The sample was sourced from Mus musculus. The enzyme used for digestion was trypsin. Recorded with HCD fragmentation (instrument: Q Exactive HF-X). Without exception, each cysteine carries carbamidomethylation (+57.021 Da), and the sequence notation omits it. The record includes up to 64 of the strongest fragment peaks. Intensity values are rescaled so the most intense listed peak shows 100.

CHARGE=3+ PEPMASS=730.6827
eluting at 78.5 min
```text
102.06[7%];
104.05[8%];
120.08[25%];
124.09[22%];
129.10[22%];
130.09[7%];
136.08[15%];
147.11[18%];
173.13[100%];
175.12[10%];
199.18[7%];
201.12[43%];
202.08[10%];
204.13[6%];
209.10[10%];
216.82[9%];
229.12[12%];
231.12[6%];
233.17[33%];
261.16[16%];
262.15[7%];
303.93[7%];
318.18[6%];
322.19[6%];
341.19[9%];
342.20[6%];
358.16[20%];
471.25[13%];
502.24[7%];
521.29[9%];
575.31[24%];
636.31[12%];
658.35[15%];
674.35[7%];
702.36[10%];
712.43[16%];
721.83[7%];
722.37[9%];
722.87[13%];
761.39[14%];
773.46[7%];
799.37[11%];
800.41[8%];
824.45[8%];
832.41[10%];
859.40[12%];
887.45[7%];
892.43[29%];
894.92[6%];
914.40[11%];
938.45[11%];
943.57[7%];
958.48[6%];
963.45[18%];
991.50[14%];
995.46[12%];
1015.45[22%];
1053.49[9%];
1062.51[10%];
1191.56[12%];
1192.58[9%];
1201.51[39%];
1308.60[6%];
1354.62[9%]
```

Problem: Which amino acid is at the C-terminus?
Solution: Lysine, K.

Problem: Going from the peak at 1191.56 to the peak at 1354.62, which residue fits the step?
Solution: The residue matching the gap of 163.06 is tyrosine (Y), residue mass 163.06.

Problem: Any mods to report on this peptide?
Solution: Nope.

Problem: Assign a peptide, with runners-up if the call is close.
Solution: SLNSASYLYEVMEQPHHGK
Match confidence: 99%

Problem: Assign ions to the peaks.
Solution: Imm-E 102.06, Imm-M 104.05, y1-H2O 129.10, y1-NH3 130.09, Imm-Y 136.08, y1 147.11, a2 173.13, b2 201.12, y2 204.13, y4-NH3 2+ 231.12, y5 575.31, y7 832.41, y14 2+ 859.40, y15 2+ 894.92, y16 2+ 938.45, y8 963.45, y17 2+ 995.46, y9 1062.51, y10 1191.56, y11 1354.62
Probable second peptide in the scan: DIELVMSQANVSR, charge 2, m/z 731.37; its peaks: y1 175.12, b2 229.12, y2 262.15, b3 358.16, b4 471.25, y7 761.39, y8 892.43, y9 991.50